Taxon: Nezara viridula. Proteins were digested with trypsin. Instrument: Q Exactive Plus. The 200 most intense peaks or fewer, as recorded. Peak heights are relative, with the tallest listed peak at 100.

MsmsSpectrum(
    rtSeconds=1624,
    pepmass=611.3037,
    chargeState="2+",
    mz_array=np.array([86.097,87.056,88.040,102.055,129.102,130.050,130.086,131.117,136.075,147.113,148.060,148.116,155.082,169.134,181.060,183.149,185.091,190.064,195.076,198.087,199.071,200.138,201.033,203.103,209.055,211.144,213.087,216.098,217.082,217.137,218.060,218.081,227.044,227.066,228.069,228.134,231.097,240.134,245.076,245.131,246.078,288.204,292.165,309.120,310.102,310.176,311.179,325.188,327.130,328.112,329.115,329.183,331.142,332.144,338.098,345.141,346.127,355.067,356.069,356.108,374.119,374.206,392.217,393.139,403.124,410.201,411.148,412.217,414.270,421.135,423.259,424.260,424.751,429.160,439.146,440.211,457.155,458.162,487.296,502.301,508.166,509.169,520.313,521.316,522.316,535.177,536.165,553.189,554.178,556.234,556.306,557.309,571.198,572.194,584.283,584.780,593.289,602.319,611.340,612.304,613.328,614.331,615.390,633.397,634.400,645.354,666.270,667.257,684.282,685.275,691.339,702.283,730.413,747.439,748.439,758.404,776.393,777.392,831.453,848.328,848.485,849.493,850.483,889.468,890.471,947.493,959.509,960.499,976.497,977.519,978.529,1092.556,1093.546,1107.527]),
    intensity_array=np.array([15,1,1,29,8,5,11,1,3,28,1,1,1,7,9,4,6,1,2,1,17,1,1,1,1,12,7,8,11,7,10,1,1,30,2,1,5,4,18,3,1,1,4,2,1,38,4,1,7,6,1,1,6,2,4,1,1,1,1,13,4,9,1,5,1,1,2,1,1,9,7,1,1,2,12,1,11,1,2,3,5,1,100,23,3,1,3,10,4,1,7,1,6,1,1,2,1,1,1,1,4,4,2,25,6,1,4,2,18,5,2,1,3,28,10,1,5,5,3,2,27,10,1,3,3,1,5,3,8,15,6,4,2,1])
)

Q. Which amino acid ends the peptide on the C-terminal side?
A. K, lysine.

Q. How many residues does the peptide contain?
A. The peptide has 10 residues.

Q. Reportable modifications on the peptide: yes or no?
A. Modifications to report: none.

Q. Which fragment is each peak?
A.
| m/z | ion |
|---|---|
| 147.113 | y(1) +K |
| 310.176 | y(2) +Y |
| 423.259 | y(3) +L |
| 520.313 | y(4) +P |
| 633.397 | y(5) +L |
| 747.439 | y(6) +N |
| 848.485 | y(7) +T |
| 424.751 | y(7)++ |
| 1092.556 | y(9) +DE |
| 245.076 | b(2) +ED |
| 374.119 | b(3) +E |
| 129.102 | y(1)-H2O |
| 130.086 | y(1)-NH3 |
| 292.165 | y(2)-H2O |
| 502.301 | y(4)-H2O |
| 730.413 | y(6)-NH3 |
| 831.453 | y(7)-NH3 |
| 960.499 | y(8)-NH3 |
| 227.066 | b(2)-H2O |
| 356.108 | b(3)-H2O |
| 457.155 | b(4)-H2O |
| 571.198 | b(5)-H2O |
| 684.282 | b(6)-H2O |
| 102.055 | a(1) |
| 217.082 | a(2) |
| 346.127 | a(3) |
| 183.149 | internal LP-CO |
| 198.087 | internal TN-H2O |
| 200.138 | internal NL-CO |
| 203.103 | internal ET-CO |
| 211.144 | internal LP |
| 213.087 | internal ET-H2O |
| 216.098 | internal TN |
| 228.134 | internal NL |
| 231.097 | internal ET |
| 325.188 | internal NLP |
| 327.130 | internal ETN-H2O |
| 329.183 | internal TNL |
| 345.141 | internal ETN |
| 374.206 | internal PLY |
| 86.097 | imm L/I |
| 87.056 | imm N |
| 88.040 | imm D |
| 136.075 | imm Y |
| 148.116 | y(1) isotope |
| 228.069 | b(2)-H2O isotope |
| 246.078 | b(2) isotope |
| 311.179 | y(2) isotope |
| 424.260 | y(3) isotope |
| 458.162 | b(4)-H2O isotope |
| 521.316 | y(4) isotope |
| 522.316 | y(4) 2nd isotope |
| 634.400 | y(5) isotope |
| 748.439 | y(6) isotope |
| 849.493 | y(7) isotope |

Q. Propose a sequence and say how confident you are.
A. EDETNLPLYK [99%]

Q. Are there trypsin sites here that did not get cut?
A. Missed cleavages: none.